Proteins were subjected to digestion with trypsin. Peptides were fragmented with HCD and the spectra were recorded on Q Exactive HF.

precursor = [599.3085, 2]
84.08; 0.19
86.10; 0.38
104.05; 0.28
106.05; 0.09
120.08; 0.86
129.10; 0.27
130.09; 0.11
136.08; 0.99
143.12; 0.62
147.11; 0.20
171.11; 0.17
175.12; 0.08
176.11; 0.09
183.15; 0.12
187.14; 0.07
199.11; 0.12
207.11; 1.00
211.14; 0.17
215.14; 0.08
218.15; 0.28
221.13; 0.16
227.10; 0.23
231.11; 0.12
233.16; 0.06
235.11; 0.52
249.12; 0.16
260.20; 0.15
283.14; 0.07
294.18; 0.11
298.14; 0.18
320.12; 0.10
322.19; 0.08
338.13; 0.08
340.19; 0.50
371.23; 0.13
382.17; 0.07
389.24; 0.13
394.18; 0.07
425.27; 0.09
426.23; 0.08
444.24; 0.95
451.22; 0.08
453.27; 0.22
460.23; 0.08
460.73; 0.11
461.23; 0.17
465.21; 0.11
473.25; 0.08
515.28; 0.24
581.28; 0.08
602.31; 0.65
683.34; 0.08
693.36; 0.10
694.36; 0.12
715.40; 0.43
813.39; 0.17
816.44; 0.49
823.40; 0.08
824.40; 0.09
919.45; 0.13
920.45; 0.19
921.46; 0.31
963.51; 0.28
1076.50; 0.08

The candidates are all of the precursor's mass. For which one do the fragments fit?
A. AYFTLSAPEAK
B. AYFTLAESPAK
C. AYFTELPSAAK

A
Per candidate, the matched b and y ions number 11 for A, 8 for B and 7 for C.

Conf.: confident
Assignments:
147.11	y1
218.15	y2
444.24	y4
515.28	y5
602.31	y6
715.40	y7
816.44	y8
963.51	y9
235.11	b2
382.17	b3
683.34	b6
129.10	y1-18
130.09	y1-17
426.23	y4-18
473.25	y9-18(2+)
465.21	b4-18
207.11	a2
187.14	int. TL-28
199.11	int. PE-28
215.14	int. TL
221.13	int. FT-28
227.10	int. PE
231.11	int. FT-18
249.12	int. FT
298.14	int. APE
84.08	imm. K-17
86.10	imm. L/I
120.08	imm. F
136.08	imm. Y